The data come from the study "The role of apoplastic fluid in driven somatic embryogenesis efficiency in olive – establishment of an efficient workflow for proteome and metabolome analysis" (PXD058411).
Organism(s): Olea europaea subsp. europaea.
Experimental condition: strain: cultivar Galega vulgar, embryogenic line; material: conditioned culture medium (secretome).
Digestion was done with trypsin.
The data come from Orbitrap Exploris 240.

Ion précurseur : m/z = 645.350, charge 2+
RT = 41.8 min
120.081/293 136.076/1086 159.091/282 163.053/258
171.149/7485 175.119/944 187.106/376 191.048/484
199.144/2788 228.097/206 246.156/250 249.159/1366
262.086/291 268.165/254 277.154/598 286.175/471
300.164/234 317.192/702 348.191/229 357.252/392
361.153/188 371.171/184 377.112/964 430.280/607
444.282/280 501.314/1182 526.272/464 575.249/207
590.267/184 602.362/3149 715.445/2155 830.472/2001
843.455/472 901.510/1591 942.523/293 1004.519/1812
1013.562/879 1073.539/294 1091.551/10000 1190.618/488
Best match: VVSCADITAIAAR (0.99)
Modifications: none; Formula: C54H96N16O18S; Calculated monoisotopic mass: 1288.6809 Da; Bonds covered: 12 of 12; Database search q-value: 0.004; Species: Olea europaea; Neutral mass: 1288.685 Da
Labelled peaks: y11 (1091.551), a2 (171.149), y6 (602.362), b2 (199.144), y7 (715.445), y8 (830.472), y10 (1004.519), y9 (901.510), y5 (501.314), internal SCAD (377.112), y1 (175.119), y3 (317.192), y4 (430.280), y12 (1190.618), internal SC (191.048), b3 (286.175), internal VS (187.106), y11-H2O (1073.539), internal SCA (262.086), internal SC-CO (163.053), b3-H2O (268.165), y2 (246.156), y3-NH3 (300.164), b6 (575.249), internal VSCA (361.153), b4-H2O (371.171)